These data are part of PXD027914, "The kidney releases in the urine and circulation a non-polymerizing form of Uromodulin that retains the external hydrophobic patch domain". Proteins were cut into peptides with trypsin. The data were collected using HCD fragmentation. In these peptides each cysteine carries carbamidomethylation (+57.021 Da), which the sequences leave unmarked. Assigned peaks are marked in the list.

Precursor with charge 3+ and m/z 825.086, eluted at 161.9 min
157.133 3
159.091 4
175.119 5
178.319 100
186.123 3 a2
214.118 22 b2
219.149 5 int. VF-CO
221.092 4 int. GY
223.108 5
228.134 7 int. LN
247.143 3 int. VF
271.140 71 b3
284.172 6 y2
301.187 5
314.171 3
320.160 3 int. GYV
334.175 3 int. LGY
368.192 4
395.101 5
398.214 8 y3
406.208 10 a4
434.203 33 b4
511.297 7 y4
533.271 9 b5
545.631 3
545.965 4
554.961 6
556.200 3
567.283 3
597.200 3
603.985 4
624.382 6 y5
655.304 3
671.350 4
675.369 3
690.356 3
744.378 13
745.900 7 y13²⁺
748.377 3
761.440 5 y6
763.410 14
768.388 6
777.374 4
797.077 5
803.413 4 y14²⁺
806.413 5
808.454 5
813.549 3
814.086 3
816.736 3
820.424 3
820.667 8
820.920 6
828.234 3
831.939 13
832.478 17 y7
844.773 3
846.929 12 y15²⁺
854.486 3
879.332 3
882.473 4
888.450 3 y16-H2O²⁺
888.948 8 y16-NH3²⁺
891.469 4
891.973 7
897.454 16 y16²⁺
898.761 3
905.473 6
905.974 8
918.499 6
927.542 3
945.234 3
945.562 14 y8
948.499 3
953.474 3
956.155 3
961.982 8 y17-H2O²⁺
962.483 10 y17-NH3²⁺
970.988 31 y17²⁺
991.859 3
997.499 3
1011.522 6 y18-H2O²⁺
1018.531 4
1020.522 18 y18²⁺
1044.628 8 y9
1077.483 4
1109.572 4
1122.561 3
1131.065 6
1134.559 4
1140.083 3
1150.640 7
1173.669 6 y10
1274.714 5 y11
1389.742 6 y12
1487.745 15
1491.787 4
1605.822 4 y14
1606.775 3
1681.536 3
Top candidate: [+43.0058]-GLGYVFTSDTDTEVIAHLLNHK
Conf.: 0.90
Explained intensity: 50%